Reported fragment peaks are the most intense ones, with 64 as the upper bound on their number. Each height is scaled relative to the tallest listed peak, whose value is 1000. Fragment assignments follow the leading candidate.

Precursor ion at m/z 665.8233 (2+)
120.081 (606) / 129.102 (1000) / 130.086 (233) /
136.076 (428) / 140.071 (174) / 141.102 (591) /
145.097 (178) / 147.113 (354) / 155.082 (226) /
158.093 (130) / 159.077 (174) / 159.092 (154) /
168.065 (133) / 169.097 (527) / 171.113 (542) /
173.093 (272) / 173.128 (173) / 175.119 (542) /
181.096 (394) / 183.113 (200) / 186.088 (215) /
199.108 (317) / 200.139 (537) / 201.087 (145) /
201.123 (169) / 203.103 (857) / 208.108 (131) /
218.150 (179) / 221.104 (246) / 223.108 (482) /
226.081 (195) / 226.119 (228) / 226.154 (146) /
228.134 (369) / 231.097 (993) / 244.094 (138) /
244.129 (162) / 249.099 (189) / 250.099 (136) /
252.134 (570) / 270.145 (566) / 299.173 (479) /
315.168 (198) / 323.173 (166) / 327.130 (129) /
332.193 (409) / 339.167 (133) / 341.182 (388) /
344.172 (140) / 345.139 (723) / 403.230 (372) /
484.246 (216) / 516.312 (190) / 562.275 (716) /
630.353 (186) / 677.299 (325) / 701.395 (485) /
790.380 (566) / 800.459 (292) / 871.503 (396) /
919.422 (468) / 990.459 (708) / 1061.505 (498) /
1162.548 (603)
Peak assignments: 141.10 [a2], 158.09 [y1-NH3], 159.09 [imm W], 169.10 [b2], 175.12 [y1], 226.12 [int(TAA-H2O)], 244.13 [int(TAA)], 252.13 [b3-H2O], 270.15 [b3], 323.17 [b4-H2O], 341.18 [b4], 344.17 [y2-NH3], 562.28 [y4], 677.30 [y5], 790.38 [y6], 919.42 [y7], 990.46 [y8], 1061.51 [y9], 1162.55 [y10]
Possible identities:
1. APTAAELDNSWR | 0.99
Modified residues: none | Precursor error: +0.5 ppm | Bonds covered: 8 of 11 | Neutral mass: 1329.632 Da
Likely co-fragmented peptide: TENLAVANLANAK [z=2] - 147.11 [y1], 218.15 [y2], 231.10 [b2], 332.19 [y3], 345.14 [b3], 403.23 [y4], 516.31 [y5], 630.35 [y6], 701.40 [y7], 800.46 [y8], 871.50 [y9]

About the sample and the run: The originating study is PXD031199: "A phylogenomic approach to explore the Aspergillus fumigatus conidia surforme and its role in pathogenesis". Peptides were produced with trypsin as the protease. Spectra from Q Exactive HF.